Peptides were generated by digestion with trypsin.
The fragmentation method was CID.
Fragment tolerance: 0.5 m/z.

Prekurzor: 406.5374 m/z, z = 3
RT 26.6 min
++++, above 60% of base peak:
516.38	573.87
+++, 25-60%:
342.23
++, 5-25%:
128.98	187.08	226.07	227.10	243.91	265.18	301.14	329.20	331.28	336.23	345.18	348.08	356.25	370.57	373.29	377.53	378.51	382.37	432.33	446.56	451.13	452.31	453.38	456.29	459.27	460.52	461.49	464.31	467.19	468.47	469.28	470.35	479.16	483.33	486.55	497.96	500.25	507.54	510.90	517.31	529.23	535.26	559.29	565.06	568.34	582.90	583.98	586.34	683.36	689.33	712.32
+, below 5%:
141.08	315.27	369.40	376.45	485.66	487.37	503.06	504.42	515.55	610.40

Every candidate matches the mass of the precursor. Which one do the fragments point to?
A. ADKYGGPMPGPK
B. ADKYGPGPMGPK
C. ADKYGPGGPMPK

B fits best.

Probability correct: 0.99
Assignments: y3 +GPK = 301.14; y5 +PM = 529.23; y5^2+ = 265.18; y6 +G = 586.34; y7 +P = 683.36; y7^2+ = 342.23; y9^2+ +YG = 452.31; y10^2+ +K = 516.38; y11^2+ +D = 573.87; b2 +AD = 187.08; b3 +K = 315.27; b5 +YG = 535.26; b7 +PG = 689.33; b7^2+ = 345.18; b9^2+ +PM = 459.27; b7-18^2+ = 336.23; b10-17^2+ or b10-18^2+ = 479.16